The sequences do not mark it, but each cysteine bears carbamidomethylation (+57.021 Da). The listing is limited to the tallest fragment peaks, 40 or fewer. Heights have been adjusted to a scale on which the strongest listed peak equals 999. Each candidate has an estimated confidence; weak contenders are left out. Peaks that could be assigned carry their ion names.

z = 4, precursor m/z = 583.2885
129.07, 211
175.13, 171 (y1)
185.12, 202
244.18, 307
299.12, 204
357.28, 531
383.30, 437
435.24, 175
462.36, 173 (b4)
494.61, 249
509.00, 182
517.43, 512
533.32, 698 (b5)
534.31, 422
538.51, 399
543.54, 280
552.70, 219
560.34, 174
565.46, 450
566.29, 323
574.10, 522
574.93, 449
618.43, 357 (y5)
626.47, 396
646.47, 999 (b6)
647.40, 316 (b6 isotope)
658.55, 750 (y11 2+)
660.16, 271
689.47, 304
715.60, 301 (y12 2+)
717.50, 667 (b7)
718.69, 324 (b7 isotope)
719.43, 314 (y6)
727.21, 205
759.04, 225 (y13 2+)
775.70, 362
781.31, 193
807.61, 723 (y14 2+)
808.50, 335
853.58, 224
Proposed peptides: {"RYAAALAPSNPNTM[Oxidation]HTVQSER": "firm, 99%"}
Modified residues: oxidation on M14 | Monoisotopic mass: 2329.1233 Da | Bonds covered: 10 of 20 | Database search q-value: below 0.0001 | Protein: Sjogren's syndrome/scleroderma autoantigen 1 (Autoantigen p27) protein (TGME49_212260, S8GEK6)

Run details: The sample analysed here came from Toxoplasma gondii. Cryo-EM structures of the Toxoplasma gondii conoid complexes were determined and conoid proteins identified. Proteomics of isolated conoid preparations (gel-separated, pooled sections) supported protein identification; a single run is deposited. Cleaved with trypsin. Data acquired on Orbitrap Eclipse. Fragments were measured at unit resolution, so match them within 0.5 m/z.